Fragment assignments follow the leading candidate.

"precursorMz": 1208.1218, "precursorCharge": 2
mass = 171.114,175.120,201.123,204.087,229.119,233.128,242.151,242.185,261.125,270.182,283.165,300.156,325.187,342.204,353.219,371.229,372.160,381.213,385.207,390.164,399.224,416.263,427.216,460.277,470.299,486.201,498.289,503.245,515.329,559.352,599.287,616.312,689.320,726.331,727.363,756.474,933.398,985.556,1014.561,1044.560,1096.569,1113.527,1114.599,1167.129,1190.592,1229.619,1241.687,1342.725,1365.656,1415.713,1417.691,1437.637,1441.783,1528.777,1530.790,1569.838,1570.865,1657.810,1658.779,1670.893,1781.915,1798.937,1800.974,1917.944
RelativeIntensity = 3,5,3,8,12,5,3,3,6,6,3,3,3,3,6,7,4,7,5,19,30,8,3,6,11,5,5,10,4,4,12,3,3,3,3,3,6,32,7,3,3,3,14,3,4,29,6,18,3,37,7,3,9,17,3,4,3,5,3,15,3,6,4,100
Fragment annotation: y4+ at 460.28 | y5+ at 559.35 | y9+ at 985.56 | y10+ at 1114.60 | y11+ at 1229.62 | y12+ at 1415.71 | y13+ at 1528.78 | y14+ at 1657.81 | y16+ at 1917.94 | b2+ at 229.12 | b3+ at 342.20 | b4+ at 399.22 | b5+ at 498.29 | y2-H2O+ at 242.19 | y3-H2O+ at 371.23 | y10-H2O+ at 1096.57 | b4-H2O+ at 381.21 | a2+ at 201.12 | a5+ at 470.30 | internal LG at 171.11 | internal PY-CO at 233.13 | internal PY at 261.13 | internal LGV at 270.18 | internal ELG at 300.16 | internal PYE at 390.16 | internal EPTV at 427.22
First choice: VELGVPYELWDEPTVEVAELK
Certainty: 99%
Chemical formula: C112H171N23O36; Backbone bonds with an ion: 12 of 20; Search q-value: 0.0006; Protein match: Protein canopy 4 (cnpy4, Q2L6K8); Location: 122-142; Protein's organism: Danio rerio; Precursor neutral mass: 2414.229 Da; Residues the ladder does not order: V1-E2, P6-Y7, P13-E16, A18-K21

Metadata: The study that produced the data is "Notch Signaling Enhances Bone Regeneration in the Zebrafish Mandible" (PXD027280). Organism(s): Danio rerio. Experimental condition: material: regenerating mandible tissue. Proteolysis was carried out with trypsin. Acquired on Q Exactive HF. Fragment peaks have been charge-reduced to 1+ wherever their charge could be determined.